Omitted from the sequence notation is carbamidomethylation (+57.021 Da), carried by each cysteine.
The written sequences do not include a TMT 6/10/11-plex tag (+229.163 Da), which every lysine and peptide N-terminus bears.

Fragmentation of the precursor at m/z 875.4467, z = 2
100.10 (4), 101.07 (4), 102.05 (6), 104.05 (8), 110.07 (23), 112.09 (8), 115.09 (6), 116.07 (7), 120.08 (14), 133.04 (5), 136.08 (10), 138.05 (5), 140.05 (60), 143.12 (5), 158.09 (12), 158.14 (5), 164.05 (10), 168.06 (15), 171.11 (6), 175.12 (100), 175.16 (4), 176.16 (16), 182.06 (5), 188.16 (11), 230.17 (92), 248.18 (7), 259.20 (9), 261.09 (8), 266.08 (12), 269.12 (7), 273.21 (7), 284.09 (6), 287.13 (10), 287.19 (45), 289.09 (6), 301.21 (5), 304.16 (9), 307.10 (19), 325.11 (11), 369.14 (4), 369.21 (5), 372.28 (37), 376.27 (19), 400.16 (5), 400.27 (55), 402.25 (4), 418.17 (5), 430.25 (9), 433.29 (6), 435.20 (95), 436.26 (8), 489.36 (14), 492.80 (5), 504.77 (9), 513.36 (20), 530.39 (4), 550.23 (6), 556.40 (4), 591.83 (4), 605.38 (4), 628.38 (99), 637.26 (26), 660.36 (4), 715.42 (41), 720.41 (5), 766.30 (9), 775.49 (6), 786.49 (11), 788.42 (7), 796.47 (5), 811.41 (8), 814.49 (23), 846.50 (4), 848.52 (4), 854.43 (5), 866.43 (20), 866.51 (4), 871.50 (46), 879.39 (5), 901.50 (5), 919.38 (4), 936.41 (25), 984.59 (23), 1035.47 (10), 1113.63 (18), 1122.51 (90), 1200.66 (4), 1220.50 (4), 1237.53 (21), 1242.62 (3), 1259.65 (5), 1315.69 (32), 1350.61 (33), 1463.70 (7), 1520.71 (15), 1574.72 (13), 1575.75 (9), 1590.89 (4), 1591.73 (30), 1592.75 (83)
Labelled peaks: 175.12 -> y1; 304.16 -> y2; 435.20 -> y3; 550.23 -> y4; 637.26 -> y5; 766.30 -> y6; 879.39 -> y7; 936.41 -> y8; 1035.47 -> y9; 1122.51 -> y10; 1237.53 -> y11; 1350.61 -> y12; 1463.70 -> y13; 287.19 -> b1; 400.27 -> b2; 513.36 -> b3; 628.38 -> b4; 715.42 -> b5; 814.49 -> b6; 871.50 -> b7; 984.59 -> b8; 1113.63 -> b9; 1200.66 -> b10; 1315.69 -> b11; 158.09 -> y1-NH3; 287.13 -> y2-NH3; 418.17 -> y3-NH3; 919.38 -> y8-NH3; 1220.50 -> y11-NH3; 796.47 -> b6-H2O; 259.20 -> a1; 372.28 -> a2; 786.49 -> a6; 866.43 -> precursor-H2O++; 143.12 -> internal-GI-CO; 171.11 -> internal-GI; 261.09 -> internal-ME; 102.05 -> imm E; 104.05 -> imm M; 112.09 -> imm R-NH3; 230.17 -> intact tag
Candidates, best first:
- GILDSVGIESDMER: 99%
Precursor error: -1.7 ppm
Backbone bonds with an ion: 13 of 13
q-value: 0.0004
Protein match: Large ribosomal subunit protein P2 (NEMVEDRAFT_v1g160310, A7RLY2)
Species: Nematostella vectensis
Stretches of unproven order: none

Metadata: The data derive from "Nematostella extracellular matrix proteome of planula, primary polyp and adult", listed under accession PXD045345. The sample was sourced from Nematostella vectensis. Conditions of this sample: material: decellularized mesoglea (extracellular matrix). The protease here was trypsin. The instrument used was Q Exactive.